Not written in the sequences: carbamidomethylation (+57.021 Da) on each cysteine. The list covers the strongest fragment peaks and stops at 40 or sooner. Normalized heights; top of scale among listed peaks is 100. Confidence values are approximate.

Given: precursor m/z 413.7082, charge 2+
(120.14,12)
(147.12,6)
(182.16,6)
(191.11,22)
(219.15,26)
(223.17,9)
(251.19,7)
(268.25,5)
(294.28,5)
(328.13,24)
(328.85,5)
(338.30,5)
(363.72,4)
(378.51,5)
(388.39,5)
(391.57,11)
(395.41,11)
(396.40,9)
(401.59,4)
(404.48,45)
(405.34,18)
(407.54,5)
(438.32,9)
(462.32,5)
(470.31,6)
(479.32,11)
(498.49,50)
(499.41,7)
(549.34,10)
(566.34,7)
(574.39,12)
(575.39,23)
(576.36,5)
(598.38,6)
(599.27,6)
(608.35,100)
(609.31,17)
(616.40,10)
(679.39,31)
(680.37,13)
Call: FAENAFK, very strong, 98%
Molecular formula: C39H55N9O11 | Mass error: -0.3 ppm | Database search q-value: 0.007 | Measured neutral mass: 825.402 Da | Stretches of unproven order: N4-A5
Interpreted peaks:
608.35 → y5
404.48 → precursor-H2O++
679.39 → y6
219.15 → b2
191.11 → a2
609.31 → y5 13C
680.37 → b6
479.32 → y4
147.12 → y1
294.28 → y2

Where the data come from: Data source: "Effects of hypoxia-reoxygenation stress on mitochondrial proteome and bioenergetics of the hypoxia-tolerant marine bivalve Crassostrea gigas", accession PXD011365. This sample is of Magallana gigas origin. Sample details: material: gill mitochondria; extract: phosphoprotein-enriched mitochondrial proteins. Proteins were cut into peptides with trypsin. Frag. method: CID. Low-resolution MS/MS; allow 0.5 m/z on fragment masses.